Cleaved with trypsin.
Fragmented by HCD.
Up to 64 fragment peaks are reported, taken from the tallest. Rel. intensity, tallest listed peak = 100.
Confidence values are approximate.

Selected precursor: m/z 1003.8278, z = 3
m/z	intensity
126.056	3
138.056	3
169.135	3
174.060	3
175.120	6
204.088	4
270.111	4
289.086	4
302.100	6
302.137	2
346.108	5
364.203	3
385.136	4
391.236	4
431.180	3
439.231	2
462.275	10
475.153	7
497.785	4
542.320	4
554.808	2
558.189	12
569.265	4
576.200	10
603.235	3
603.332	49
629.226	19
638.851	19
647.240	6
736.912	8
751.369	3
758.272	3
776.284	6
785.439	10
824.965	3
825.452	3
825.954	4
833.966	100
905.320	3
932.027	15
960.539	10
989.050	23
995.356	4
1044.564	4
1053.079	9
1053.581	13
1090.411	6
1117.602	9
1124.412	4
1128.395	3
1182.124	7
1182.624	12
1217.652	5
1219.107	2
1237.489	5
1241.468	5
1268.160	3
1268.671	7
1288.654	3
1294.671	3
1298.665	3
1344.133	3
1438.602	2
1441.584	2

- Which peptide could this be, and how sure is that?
  * [+42.0106]-MDGETAEEQGGPVPPPVAPGGPGLGGAPGGRR (confidence 0.99)

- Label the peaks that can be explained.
  174.060 is b1; 175.120 is y1; 289.086 is b2; 302.100 is int. DGE; 302.137 is int. ETA; 346.108 is b3; 364.203 is y8^2; 391.236 is int. PVPP; 431.180 is int. ETAE; 462.275 is int. PPPVA; 475.153 is b4; 497.785 is y11^2; 542.320 is y5; 554.808 is y13^2; 558.189 is b5-H2O; 576.200 is b5; 603.332 is y14^2; 629.226 is b6-H2O; 638.851 is y15^2; 647.240 is b6; 736.912 is y17^2; 758.272 is b7-H2O; 776.284 is b7; 785.439 is y18^2; 825.452 is y19-NH3^2; 825.954 is y19-NH3^2 M+1; 833.966 is y19^2; 905.320 is b8; 932.027 is y21^2; 960.539 is y22^2; 989.050 is y23^2; 1044.564 is y24-NH3^2; 1053.079 is y24^2; 1053.581 is y24^2 M+1; 1090.411 is b10; 1117.602 is y25^2; 1182.124 is y26^2; 1182.624 is y26^2 M+1; 1217.652 is y27^2; 1268.160 is y28^2; 1268.671 is y28^2 M+1

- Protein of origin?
  MAP kinase-activated protein kinase 3 (MAPKAPK3, Q16644), residues 1 to 32.

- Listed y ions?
  y1, y5, y8, y11, y13, y14, y15, y17, y18, y19, y21, y22, y23, y24, y25, y26, y27 and y28.